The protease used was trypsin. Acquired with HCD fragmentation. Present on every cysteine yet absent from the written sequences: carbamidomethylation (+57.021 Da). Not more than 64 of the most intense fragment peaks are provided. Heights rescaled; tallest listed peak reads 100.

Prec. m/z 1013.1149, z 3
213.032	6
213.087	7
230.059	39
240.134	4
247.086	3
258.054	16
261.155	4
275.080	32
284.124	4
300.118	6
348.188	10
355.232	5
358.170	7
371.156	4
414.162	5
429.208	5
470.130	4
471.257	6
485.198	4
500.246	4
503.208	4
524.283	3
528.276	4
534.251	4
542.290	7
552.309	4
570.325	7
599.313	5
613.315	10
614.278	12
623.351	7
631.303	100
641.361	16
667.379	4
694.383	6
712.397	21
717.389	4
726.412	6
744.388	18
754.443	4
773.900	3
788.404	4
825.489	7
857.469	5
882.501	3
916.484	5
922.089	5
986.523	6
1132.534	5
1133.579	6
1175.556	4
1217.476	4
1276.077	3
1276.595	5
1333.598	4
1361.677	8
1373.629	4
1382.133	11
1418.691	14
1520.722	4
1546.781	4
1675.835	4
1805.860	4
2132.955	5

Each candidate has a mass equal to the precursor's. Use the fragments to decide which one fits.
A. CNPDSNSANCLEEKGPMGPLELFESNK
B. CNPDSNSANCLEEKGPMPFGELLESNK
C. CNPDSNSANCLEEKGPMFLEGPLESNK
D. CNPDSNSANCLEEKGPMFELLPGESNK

The answer is D, CNPDSNSANCLEEKGPMFELLPGESNK. The b and y ion matches total 13 for A, 13 for B, 15 for C and 18 for D.

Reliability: 0.99
Fragment assignments:
m/z 213.087: internal PD
m/z 247.086: a(2)
m/z 258.054: b(2)-NH3
m/z 261.155: y(2)
m/z 275.080: b(2)
m/z 284.124: internal PGE
m/z 300.118: internal PDS
m/z 348.188: y(3)
m/z 371.156: internal PGES
m/z 414.162: internal NPDS
m/z 470.130: b(4)-NH3
m/z 485.198: internal PGESN
m/z 534.251: y(5)
m/z 614.278: y(6)-NH3
m/z 631.303: y(6)
m/z 744.388: y(7)
m/z 773.900: y(14)(2+)
m/z 857.469: y(8)
m/z 986.523: y(9)
m/z 1133.579: y(10)
m/z 1175.556: y(21)(2+)
m/z 1276.077: y(23)(2+)
m/z 1333.598: y(24)(2+)
m/z 1361.677: y(12)
m/z 1373.629: y(25)-NH3(2+)
m/z 1382.133: y(25)(2+)
m/z 1418.691: y(13)
m/z 1546.781: y(14)
m/z 1675.835: y(15)